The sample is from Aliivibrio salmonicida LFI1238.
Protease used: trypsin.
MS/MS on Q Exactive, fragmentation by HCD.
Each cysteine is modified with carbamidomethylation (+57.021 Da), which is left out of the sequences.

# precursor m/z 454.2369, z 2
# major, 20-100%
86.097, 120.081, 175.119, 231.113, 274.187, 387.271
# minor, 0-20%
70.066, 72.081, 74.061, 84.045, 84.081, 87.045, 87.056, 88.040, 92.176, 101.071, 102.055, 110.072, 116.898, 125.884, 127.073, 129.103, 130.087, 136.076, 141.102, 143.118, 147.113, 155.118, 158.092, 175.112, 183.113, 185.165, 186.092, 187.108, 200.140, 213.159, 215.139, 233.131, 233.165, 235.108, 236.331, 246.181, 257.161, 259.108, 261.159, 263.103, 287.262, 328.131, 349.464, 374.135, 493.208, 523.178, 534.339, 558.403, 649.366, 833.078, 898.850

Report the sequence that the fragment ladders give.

Since the precursor at m/z 454.2369 has charge 2+, its neutral mass is 906.459 Da.

The y-ion series, read from the C-terminus, with a start of 19.018 (water plus a proton):
y1 175.119: +156.101 = R
y2 274.187: +99.068 = V
y3 387.271: +113.084 = L/I
y4 534.339: +147.068 = F
y5 649.366: +115.027 = D
Intact peptide (MH+) less the final y ion: 258.10 = perhaps E + E

The b series is read from the N-terminus and starts from a proton (1.007):
b2 259.108: +258.101 = perhaps E + E
b3 374.135: +115.027 = D

Sequence with mass gaps: [258.101]DFLVR. L = Leu or Ile.

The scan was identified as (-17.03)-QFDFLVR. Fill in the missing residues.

The gap of 258.101 is (-17.03)-QF, calculated 258.100.
Peptide mass: 906.460 Da (calculated).

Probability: 99%
Marked peaks: 175.119 (y(1)) | 274.187 (y(2)) | 387.271 (y(3)) | 534.339 (y(4)) | 649.366 (y(5)) | 259.108 (b(2)) | 374.135 (b(3)) | 158.092 (y(1)-NH3) | 257.161 (y(2)-NH3) | 84.045 (a(1)) | 231.113 (a(2)) | 185.165 (int. LV-CO) | 213.159 (int. LV) | 233.165 (int. FL-CO) | 235.108 (int. FD-CO) | 261.159 (int. FL) | 263.103 (int. FD) | 72.081 (Imm-V) | 86.097 (Imm-L/I) | 88.040 (Imm-D) | 101.071 (Imm-Q) | 120.081 (Imm-F)